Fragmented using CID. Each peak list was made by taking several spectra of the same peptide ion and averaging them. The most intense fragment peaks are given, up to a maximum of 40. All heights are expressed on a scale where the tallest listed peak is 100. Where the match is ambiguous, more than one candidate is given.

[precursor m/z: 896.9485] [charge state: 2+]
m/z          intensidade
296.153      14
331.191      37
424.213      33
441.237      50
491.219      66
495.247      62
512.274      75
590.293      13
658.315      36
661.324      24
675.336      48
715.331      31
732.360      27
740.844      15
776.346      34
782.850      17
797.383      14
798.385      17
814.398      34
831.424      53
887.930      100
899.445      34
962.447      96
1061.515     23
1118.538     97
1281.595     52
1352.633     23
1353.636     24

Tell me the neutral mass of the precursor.
1791.882 Da [(m/z − 1.00728) × 2].

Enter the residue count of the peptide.
17 amino acid residues.

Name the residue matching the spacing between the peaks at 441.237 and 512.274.
Spacing 71.037 -> alanine (A), residue mass 71.037.

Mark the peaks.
[(331.191, "y3"), (491.219, "y4"), (590.293, "y5"), (661.324, "y6"), (776.346, "y7"), (962.447, "y9"), (1061.515, "y10"), (1118.538, "y11"), (1281.595, "y12"), (1352.633, "y13"), (740.844, "y14 2+"), (797.383, "y15 2+"), (441.237, "b4"), (512.274, "b5"), (675.336, "b6"), (732.360, "b7"), (831.424, "b8"), (296.153, "b3-NH3"), (424.213, "b4-NH3"), (495.247, "b5-NH3"), (658.315, "b6-NH3"), (715.331, "b7-NH3"), (814.398, "b8-NH3"), (887.930, "p-H2O 2+"), (1353.636, "y13 iso1")]

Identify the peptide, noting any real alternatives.
QALQAYGVSVDAVC[Carbamidomethyl]PSK
Estimated confidence: 99%

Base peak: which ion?
You are looking at p-H2O 2+ at m/z 887.930, which corresponds to the whole peptide after loss of water.

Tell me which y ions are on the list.
y3, y4, y5, y6, y7, y9, y10, y11, y12, y13, y14 and y15.

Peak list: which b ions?
b4, b5, b6, b7 and b8.

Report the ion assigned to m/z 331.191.
For m/z 331.191, the assignment is y3: the last 3 residues (PSK), charge 1+.